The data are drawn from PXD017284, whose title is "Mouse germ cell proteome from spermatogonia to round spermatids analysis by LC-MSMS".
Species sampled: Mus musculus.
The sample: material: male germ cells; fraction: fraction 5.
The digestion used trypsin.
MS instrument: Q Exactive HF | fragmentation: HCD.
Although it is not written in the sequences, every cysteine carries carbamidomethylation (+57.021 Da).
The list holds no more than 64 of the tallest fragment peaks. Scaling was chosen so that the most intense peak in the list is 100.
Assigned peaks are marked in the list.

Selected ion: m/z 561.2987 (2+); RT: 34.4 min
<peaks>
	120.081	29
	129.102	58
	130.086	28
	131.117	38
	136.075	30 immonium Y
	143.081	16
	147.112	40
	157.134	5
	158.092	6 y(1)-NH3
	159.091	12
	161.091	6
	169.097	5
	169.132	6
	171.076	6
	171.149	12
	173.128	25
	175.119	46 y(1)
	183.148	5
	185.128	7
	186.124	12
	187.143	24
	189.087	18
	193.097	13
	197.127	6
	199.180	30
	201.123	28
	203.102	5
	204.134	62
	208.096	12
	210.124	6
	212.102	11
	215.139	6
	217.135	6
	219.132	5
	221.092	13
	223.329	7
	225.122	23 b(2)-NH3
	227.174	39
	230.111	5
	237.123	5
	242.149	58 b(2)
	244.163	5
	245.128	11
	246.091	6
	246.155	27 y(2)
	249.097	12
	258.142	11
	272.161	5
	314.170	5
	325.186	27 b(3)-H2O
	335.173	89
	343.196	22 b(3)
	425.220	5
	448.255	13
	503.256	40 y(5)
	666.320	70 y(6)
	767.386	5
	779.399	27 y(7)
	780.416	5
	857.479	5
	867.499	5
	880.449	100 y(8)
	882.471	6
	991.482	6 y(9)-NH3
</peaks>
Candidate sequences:
1) LQTIYGAEAR 99%
Modifications: none; Error: -4.3 ppm; Share of listed intensity explained: 38%; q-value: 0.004; Precursor neutral mass: 1120.583 Da; Specificity: one end was not made by the enzyme; Residues the ladder does not order: L1-Q2, G6-E8